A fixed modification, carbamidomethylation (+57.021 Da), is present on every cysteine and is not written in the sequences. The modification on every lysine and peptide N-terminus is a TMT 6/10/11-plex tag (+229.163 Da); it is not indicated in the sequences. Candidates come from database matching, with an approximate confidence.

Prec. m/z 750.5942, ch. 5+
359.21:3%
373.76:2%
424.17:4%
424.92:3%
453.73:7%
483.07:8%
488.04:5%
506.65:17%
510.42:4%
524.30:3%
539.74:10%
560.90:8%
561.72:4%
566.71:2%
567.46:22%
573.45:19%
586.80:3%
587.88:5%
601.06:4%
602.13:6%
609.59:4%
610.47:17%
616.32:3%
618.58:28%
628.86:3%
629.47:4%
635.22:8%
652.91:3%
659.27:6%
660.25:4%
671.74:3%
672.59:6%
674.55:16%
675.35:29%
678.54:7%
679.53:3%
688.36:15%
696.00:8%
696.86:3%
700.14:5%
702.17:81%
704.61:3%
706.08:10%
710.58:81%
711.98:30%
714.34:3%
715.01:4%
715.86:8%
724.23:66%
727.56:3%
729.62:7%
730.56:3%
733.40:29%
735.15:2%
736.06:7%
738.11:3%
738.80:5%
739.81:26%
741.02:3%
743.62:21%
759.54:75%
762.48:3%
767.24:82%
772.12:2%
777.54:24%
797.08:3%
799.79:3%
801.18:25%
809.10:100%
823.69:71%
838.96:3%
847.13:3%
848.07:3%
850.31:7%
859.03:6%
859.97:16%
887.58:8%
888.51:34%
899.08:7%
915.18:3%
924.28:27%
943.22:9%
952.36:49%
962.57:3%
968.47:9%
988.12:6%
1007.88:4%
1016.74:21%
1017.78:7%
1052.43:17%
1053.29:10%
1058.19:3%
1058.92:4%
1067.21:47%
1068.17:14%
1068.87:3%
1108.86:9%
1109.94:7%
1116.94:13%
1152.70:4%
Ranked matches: {"QGPPHTPDDGSGAAVTEQELLALDTIRPEHVLR": "almost certain, 99%"}
Chemical formula: C159[13C]4H263N46[15N]O54; Error: -1.0 ppm; Intensity explained: 56%; Backbone bonds with an ion: 13 of 32; Precursor neutral mass: 3747.935 Da; Stretches of unproven order: Q1-T6, P7-G12, Q18-E19, A22-L23, T25-E29, H30-R33
Fragment matches: [(524.30, "y4"), (560.90, "y9²⁺"), (618.58, "y10²⁺"), (635.22, "y16³⁺ or y5-H2O"), (688.36, "b12²⁺"), (710.58, "y12²⁺"), (711.98, "y18³⁺"), (724.23, "b13²⁺"), (733.40, "y6-NH3"), (759.54, "b14²⁺"), (767.24, "y13²⁺"), (809.10, "b15²⁺"), (823.69, "y14²⁺"), (888.51, "y15²⁺ or y7-H2O"), (924.28, "b17²⁺"), (943.22, "y16-H2O²⁺"), (952.36, "y16²⁺"), (968.47, "y27³⁺"), (1016.74, "y17²⁺"), (1052.43, "b19²⁺"), (1067.21, "y18²⁺"), (1116.94, "y19²⁺")]

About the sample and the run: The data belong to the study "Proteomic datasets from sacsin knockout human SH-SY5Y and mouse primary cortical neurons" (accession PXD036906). Species: Mus musculus. Protease: trypsin. The method of fragmentation was CID. Expect fragment mass errors of up to 0.5 m/z.